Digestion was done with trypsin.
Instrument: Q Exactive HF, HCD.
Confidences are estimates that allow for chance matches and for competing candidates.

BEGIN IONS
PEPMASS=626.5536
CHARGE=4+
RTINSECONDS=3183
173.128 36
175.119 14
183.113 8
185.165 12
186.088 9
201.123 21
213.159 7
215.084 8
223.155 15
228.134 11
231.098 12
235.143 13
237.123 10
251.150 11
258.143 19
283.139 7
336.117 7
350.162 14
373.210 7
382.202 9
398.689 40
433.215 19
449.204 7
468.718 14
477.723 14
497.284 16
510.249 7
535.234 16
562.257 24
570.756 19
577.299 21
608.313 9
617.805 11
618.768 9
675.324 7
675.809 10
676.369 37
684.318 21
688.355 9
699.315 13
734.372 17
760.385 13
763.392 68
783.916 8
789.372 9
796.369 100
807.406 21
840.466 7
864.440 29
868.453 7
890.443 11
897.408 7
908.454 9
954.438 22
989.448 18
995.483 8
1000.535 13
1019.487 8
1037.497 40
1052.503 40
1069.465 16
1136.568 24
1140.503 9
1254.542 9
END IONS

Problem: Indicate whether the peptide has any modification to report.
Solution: No, there is none to report.

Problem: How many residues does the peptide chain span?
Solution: Residue count: 23.

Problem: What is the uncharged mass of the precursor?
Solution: 2502.185 Da, obtained as 4 × (m/z − 1.00728).

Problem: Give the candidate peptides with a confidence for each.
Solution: KDGYLVMTEVLNADGTPHESNGR
Confidence in the match: confident, 99%

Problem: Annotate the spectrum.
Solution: 796.369 y7, 1037.497 b9, 398.689 y7 2+, 676.369 b6, 562.257 y5, 1136.568 b10, 954.438 y9, 684.318 y13 2+, 807.406 b7, 577.299 b5, 570.756 y11 2+, 433.215 y4, 1069.465 y10, 535.234 y10 2+, 175.119 y1, 350.162 y6 2+, 477.723 y9 2+, 468.718 y9-H2O 2+, 699.315 y6, 231.098 internal-TE, 185.165 internal-LV-CO, 228.134 internal-LN, 890.443 b8-H2O, 675.809 y13-NH3 2+, 186.088 internal-NA, 789.372 y15-H2O 2+, 618.768 y12-H2O 2+, 1254.542 y12, 908.454 b8, 1140.503 y11, 1019.487 b9-H2O, 510.249 b9-H2O 2+, 449.204 internal-DGYL, 336.117 internal-DGY, 283.139 b3-H2O, 213.159 internal-LV

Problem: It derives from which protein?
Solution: glutamine synthetase (SAMN05192545_2334, A0ABY0UMP6, Maribacter dokdonensis), residues 71 to 93 (other genes whose proteins hold it: 1).

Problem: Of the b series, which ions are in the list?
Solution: b5, b6, b7, b8, b9 and b10.